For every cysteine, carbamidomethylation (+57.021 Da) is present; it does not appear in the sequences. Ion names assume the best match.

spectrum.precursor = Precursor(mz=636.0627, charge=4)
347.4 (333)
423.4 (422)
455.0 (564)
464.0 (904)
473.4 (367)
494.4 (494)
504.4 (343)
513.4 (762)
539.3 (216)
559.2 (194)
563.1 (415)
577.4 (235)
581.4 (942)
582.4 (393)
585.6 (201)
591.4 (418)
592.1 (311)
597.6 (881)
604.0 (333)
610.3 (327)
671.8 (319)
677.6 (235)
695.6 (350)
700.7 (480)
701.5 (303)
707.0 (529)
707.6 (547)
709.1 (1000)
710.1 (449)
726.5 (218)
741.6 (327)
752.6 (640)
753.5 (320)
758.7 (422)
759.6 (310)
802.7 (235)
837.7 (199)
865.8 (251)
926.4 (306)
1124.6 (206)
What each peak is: 347.4 y3, 494.4 y4, 581.4 y5, 695.6 y6, 752.6 y7, 709.1 y13++, 758.7 y14++, 539.3 y15+++, 865.8 y16++, 707.0 y20+++, 423.4 b3, 577.4 b5, 926.4 b8, 464.0 b8++, 513.4 b9++, 563.1 b10++, 802.7 b14++, 559.2 b15+++ or b5-H2O, 582.4 y5 M+1, 753.5 y7 M+1
Top hit: ERHPGSFDVVHVKDANGNSFATR at M+1 (prob. 0.90)
Modified residues: none; Calculated mass: 2539.2316 Da; Bonds covered: 12 of 22; Measured neutral mass: 2540.222 Da (M+1 peak); Order not fixed by the main ion series: E1-H3, P4-G5, S6-F7, H11-D14, A15-N16, A21-R23

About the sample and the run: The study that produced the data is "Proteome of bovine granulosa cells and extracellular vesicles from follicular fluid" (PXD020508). Derived from Bos taurus. Proteolytic enzyme: trypsin. The experiment used LTQ Orbitrap Velos as its mass spectrometer. MS2 resolution: low (0.5 m/z tolerance).